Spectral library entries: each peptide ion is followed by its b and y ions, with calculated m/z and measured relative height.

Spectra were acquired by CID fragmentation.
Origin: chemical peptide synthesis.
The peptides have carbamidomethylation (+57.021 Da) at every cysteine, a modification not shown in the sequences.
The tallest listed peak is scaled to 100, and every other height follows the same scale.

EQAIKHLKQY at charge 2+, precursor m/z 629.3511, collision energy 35
258.11, 10 [b2]
310.14, 38 [y2]
329.15, 14 [b3]
438.23, 29 [y3]
442.23, 10 [b4]
465.28, 19 [y7^2+]
474.78, 14 [b8^2+]
500.80, 14 [y8^2+]
538.81, 100 [b9^2+]
551.32, 19 [y4]
564.83, 38 [y9^2+]
570.32, 10 [b5]

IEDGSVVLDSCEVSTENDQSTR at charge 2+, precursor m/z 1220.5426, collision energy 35
363.20, 3 [y3]
491.26, 5 [y4]
601.28, 6 [b6]
606.28, 7 [y5]
700.35, 7 [b7]
720.33, 13 [y6]
813.44, 5 [b8]
814.33, 2 [y14^2+]
849.37, 19 [y7]
870.87, 2 [y15^2+]
920.40, 4 [y16^2+]
928.46, 10 [b9]
950.42, 27 [y8]
969.94, 2 [y17^2+]
1013.46, 2 [y18^2+]
1015.49, 5 [b10]
1037.45, 100 [y9]
1041.97, 7 [y19^2+]
1099.48, 5 [y20^2+]
1136.52, 26 [y10]
1164.00, 2 [y21^2+]
1175.52, 7 [b11]
1265.56, 17 [y11]
1304.57, 6 [b12]
1403.64, 28 [b13]
1425.59, 12 [y12]
1490.67, 2 [b14]
1512.62, 34 [y13]
1591.72, 3 [b15]
1627.65, 48 [y14]
1720.76, 9 [b16]
1740.73, 45 [y15]
1834.80, 9 [b17]
1839.80, 34 [y16]
1938.87, 5 [y17]
1949.83, 4 [b18]

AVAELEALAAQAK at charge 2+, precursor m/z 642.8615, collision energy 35
218.15, 8 [y2]
242.15, 3 [b3]
346.21, 29 [y3]
371.19, 8 [b4]
401.23, 1 [y8^2+]
417.25, 100 [y4]
457.77, 2 [y9^2+]
484.28, 16 [b5]
488.28, 85 [y5]
522.29, 1 [y10^2+]
557.81, 11 [y11^2+]
601.37, 35 [y6]
607.34, 2 [y12^2+]
613.32, 24 [b6]
672.40, 41 [y7]
684.36, 28 [b7]
797.44, 69 [b8]
801.45, 51 [y8]
868.48, 91 [b9]
914.53, 25 [y9]
939.51, 52 [b10]
1043.57, 10 [y10]
1067.57, 14 [b11]
1114.61, 18 [y11]
1138.61, 17 [b12]

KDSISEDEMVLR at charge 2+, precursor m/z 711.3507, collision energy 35
244.13, 11 [b2]
288.20, 5 [y2]
331.16, 3 [b3]
381.69, 3 [y6^2+]
387.27, 5 [y3]
388.18, 1 [b7^2+]
444.25, 5 [b4]
446.22, 1 [y7^2+]
452.70, 4 [b8^2+]
489.73, 2 [y8^2+]
518.31, 15 [y4]
531.28, 3 [b5]
546.27, 3 [y9^2+]
567.75, 1 [b10^2+]
589.79, 4 [y10^2+]
624.29, 3 [b11^2+]
647.35, 47 [y5]
660.32, 9 [b6]
762.38, 27 [y6]
775.35, 22 [b7]
891.42, 24 [y7]
904.39, 5 [b8]
978.46, 100 [y8]
1035.43, 4 [b9]
1091.54, 17 [y9]
1134.50, 6 [b10]
1178.57, 44 [y10]
1247.58, 10 [b11]
1293.60, 54 [y11]